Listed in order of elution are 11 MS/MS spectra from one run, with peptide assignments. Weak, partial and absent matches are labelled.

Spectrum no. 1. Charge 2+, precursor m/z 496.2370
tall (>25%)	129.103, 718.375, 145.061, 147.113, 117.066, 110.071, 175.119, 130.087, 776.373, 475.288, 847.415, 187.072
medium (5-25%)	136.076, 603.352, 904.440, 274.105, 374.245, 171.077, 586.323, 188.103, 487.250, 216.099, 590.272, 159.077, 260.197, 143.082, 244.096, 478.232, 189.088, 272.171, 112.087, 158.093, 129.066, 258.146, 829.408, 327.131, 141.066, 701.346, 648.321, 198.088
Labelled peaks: a2 117.066 | y1-H2O 129.103 | y1-NH3 130.087 | b2 145.061 | y1 147.113 | int(GE-CO) 159.077 | int(GE) 187.072 | int(TN-CO) 188.103 | int(TN-H2O) 198.088 | int(TN) 216.099 | int(DQ) 244.096 | y2 260.197 | b3 274.105 | y3 374.245 | y4 475.288 | y5-NH3 586.323 | y5 603.352 | y6-NH3 701.346 | y6 718.375 | y7-H2O 829.408 | y7 847.415 | y8 904.440
Proposed peptide: SGEDQTNLK [very strong]
Bond coverage: 8 of 8
Measured neutral mass: 990.459 Da
Order not shown by the fragments: none

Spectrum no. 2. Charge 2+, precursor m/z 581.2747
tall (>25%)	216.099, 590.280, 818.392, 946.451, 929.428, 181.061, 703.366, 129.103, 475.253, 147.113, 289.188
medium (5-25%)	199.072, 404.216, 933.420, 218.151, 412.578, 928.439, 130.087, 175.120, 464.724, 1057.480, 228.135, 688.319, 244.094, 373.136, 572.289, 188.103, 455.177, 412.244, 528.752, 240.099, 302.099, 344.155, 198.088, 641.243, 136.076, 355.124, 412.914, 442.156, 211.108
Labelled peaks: y1-H2O 129.103 | y1-NH3 130.087 | y1 147.113 | a2 188.103 | b2-H2O 198.088 | b2-NH3 199.072 | b2 216.099 | y2 218.151 | int(QD) 244.094 | y3 289.188 | int(DAD) 302.099 | b3 344.155 | int(DADA) 373.136 | y4 404.216 | b4-NH3 442.156 | y9-H2O²⁺ 464.724 | y5 475.253 | y10-H2O²⁺ 528.752 | y6 590.280 | y7 703.366 | y8 818.392 | y9-H2O 928.439 | y9-NH3 929.428 | y9 946.451 | y10-NH3 1057.480
Proposed peptide: SQQDIDADAAK [very strong]
Bond coverage: 9 of 10
Measured neutral mass: 1160.535 Da
Order not shown by the fragments: S1-Q2

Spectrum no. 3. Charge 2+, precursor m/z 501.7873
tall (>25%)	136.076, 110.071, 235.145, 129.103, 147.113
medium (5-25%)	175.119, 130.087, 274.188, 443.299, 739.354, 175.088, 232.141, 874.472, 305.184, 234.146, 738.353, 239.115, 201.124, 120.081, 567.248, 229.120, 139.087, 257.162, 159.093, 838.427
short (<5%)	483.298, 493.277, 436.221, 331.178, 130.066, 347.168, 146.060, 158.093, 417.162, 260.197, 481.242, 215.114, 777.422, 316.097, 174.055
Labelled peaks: y1-H2O 129.103 | y1-NH3 130.087 | y1 147.113 | y4-NH3²⁺ 201.124 | y2 260.197 | prec-NH3²⁺ 493.277 | y7 777.422 | y8 874.472
Proposed peptide: KPMDLGTIK [very strong]
Bond coverage: 4 of 8
Measured neutral mass: 1001.560 Da
Order not shown by the fragments: M3-T7

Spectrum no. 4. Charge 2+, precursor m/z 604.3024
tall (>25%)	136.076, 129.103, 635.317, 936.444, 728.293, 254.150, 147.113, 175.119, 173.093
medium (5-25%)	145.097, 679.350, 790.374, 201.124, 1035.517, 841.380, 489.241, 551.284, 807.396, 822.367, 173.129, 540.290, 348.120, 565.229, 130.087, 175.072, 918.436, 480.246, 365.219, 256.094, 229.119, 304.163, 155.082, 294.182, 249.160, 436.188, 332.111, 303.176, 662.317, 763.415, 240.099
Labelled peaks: y1-H2O 129.103 | y1-NH3 130.087 | a2 145.097 | y1 147.113 | b2-H2O 155.082 | b2 173.093 | b3-H2O 254.150 | y2 294.182 | y3 365.219 | y4 480.246 | y5 551.284 | y6-NH3 662.317 | y7-NH3 790.374 | y7 807.396 | y8-H2O 918.436 | y8 936.444 | y9 1035.517
Proposed peptide: ATVEQQADAFK [very strong]
Bond coverage: 8 of 10
Measured neutral mass: 1206.590 Da
Order not shown by the fragments: A1-T2

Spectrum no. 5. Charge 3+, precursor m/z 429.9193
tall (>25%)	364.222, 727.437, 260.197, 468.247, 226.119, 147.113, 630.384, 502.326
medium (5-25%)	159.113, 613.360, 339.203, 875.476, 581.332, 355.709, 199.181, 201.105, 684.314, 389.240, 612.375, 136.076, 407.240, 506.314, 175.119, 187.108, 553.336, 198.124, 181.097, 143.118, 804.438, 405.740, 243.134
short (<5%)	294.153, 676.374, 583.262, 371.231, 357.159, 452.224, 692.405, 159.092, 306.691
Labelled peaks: y1 147.113 | y3²⁺ 187.108 | a2 199.181 | b6 612.375 | y5 676.374 | y6 804.438 | y7 875.476
Proposed peptide: ILSVAQFRPEK [strong]
Bond coverage: 5 of 10
Measured neutral mass: 1286.736 Da
Order not shown by the fragments: I1-V4, F7-R8, P9-E10

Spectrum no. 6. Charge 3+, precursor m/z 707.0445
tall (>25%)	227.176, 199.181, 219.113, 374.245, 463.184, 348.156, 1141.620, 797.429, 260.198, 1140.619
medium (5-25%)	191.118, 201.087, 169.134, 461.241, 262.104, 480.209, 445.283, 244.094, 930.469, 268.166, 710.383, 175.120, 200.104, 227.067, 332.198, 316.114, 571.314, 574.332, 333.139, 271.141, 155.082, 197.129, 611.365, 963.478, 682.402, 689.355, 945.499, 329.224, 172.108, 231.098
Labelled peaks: y2 260.198 | b5 611.365 | b6 682.402 | b7 797.429 | b16²⁺ 930.469
Proposed peptide: RNILNADKSNLENYVDIK [weak]
Measured neutral mass: 2118.112 Da

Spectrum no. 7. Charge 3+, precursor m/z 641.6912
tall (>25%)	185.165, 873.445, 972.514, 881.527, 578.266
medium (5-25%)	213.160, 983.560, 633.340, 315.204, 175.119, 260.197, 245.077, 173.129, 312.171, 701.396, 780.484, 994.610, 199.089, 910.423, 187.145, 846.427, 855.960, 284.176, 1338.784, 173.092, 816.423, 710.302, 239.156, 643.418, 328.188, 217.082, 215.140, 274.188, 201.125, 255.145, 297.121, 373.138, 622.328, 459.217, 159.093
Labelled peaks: a2 185.165 | y3²⁺ 187.145 | b2 213.160 | y2 260.197 | b3 328.188 | int(DEQ) 373.138 | y6 643.418 | y7 780.484 | y16²⁺ 855.960 | y8 881.527 | y9 994.610 | y13 1338.784
Proposed peptide: LVDEQSGSLITHGNVLIK [very strong]
Bond coverage: 9 of 17
Measured neutral mass: 1922.052 Da
Order not shown by the fragments: L1-V2, E4-Q5, S6-L9, G13-V15, I17-K18

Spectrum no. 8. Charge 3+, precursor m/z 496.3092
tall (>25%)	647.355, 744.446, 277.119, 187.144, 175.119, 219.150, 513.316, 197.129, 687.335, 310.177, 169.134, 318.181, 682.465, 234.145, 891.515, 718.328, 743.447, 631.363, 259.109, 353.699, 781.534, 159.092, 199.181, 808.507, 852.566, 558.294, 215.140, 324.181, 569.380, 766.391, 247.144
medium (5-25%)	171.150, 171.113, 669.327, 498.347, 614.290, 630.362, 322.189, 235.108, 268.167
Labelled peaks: a2 171.113 | y1 175.119 | b6²⁺ 318.181 | b7²⁺ 353.699 | y4 498.347 | y5 569.380 | y6 682.465 | y7 781.534 | y8 852.566
Proposed peptide: PTLVSHAVIAPILR [strong]
Bond coverage: 6 of 13
Measured neutral mass: 1485.906 Da
Order not shown by the fragments: P1-H6, P11-L13

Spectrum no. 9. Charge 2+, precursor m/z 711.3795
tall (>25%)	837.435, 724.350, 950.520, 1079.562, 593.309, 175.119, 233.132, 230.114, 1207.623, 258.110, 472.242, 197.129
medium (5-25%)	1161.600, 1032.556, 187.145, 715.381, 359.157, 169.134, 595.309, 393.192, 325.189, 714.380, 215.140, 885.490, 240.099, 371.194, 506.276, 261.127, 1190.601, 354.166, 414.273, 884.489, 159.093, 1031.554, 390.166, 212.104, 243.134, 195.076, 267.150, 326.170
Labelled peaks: y1 175.119 | a2 187.145 | b2-H2O 197.129 | int(TQ-H2O) 212.104 | b2 215.140 | int(TQ) 230.114 | int(QE-H2O) 240.099 | int(EL) 243.134 | int(QE) 258.110 | b3-H2O 325.189 | b3-NH3 326.170 | y6-NH3²⁺ 354.166 | int(TQE) 359.157 | int(QEL) 371.194 | y3 393.192 | b4 472.242 | y4 506.276 | y5 593.309 | y10-H2O²⁺ 595.309 | y6 724.350 | y7 837.435 | y8 950.520 | y9 1079.562 | y10-NH3 1190.601 | y10 1207.623
Proposed peptide: LTQELLMSLSMR [very strong]
Bond coverage: 9 of 11
Measured neutral mass: 1420.744 Da
Order not shown by the fragments: L1-T2, S10-M11

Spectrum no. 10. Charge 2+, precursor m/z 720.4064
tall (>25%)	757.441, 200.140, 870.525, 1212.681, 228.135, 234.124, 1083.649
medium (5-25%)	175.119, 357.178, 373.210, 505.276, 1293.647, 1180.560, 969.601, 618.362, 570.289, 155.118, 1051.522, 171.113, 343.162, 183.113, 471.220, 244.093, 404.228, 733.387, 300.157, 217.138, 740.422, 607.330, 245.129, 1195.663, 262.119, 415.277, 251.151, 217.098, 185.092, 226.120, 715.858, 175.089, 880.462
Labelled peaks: y1 175.119 | a2 200.140 | int(PQ) 226.120 | b2 228.135 | int(EN) 244.093 | int(ENV) 343.162 | b3 357.178 | b4 471.220 | b5 570.289 | y6-NH3 740.422 | y6 757.441 | y7 870.525 | y8 969.601 | y10-NH3 1195.663 | y10 1212.681
Proposed peptide: NIENVLPQLMIR [very strong]
Bond coverage: 6 of 11
Measured neutral mass: 1438.798 Da
Order not shown by the fragments: N1-I2, P7-I11
Looks chimeric with: NFELNIHLEGNFDLTGATR (3+, m/z 721.03): b2 262.119 | y4 404.228 | y5 505.276 | y6 618.362 | y7 733.387 | y10 1051.522 | y11 1180.560 | y12 1293.647

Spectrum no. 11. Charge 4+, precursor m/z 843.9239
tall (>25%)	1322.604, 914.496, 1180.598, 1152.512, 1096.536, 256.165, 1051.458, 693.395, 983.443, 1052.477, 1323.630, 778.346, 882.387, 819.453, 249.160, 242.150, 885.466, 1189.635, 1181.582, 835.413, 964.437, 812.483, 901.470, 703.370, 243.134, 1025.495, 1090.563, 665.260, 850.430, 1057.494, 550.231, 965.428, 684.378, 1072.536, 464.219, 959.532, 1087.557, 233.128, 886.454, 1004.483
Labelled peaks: b3 256.165 | y4 550.231 | y5 665.260 | b20³⁺ 703.370 | y6 778.346 | b16²⁺ 850.430 | y7 964.437 | y8 1051.458 | y9 1152.512 | y11 1322.604
Proposed peptide: LAALEHALPLAEHFADTHLGLTSWLDDMER [strong]
Bond coverage: 10 of 29
Measured neutral mass: 3371.666 Da
Order not shown by the fragments: L1-A3, L4-D16, T17-L19, D27-R30

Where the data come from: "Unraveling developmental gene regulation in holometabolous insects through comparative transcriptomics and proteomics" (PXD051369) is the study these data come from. The biological material was derived from Bombyx mori. Sample details: material: whole animal; time: pupa, day 3 post-pupation; stage: pupa. For digestion, trypsin was used. Setup: Orbitrap Exploris 480, HCD.